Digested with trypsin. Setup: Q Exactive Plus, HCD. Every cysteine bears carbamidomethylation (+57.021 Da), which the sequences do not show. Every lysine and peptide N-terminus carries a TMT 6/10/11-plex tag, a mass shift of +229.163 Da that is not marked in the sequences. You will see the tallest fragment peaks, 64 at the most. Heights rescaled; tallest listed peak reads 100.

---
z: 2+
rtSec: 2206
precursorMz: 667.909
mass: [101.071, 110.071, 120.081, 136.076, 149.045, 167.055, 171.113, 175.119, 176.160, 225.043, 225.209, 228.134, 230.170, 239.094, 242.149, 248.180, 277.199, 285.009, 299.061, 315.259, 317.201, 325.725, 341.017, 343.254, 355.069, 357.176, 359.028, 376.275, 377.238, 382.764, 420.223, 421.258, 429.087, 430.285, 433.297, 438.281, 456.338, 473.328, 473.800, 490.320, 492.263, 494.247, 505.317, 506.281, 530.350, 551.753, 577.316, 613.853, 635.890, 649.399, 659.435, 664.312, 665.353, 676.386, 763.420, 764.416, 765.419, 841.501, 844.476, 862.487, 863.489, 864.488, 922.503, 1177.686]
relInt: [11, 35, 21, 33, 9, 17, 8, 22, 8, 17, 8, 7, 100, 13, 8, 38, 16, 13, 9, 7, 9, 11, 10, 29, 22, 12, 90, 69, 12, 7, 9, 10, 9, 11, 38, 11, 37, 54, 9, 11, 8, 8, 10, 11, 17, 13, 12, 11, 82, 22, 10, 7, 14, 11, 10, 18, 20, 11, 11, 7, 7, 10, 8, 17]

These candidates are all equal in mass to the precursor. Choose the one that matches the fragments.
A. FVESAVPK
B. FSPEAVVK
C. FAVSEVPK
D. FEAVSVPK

The answer is D, FEAVSVPK.

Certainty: 99%
Marked peaks: 376.28 = y1+; 473.33 = y2+; 377.24 = b1+; 506.28 = b2+; 577.32 = b3+; 676.39 = b4+; 763.42 = b5+; 862.49 = b6+; 844.48 = b6-H2O+; 120.08 = imm F; 230.17 = whole tag; 863.49 = b6+ isotope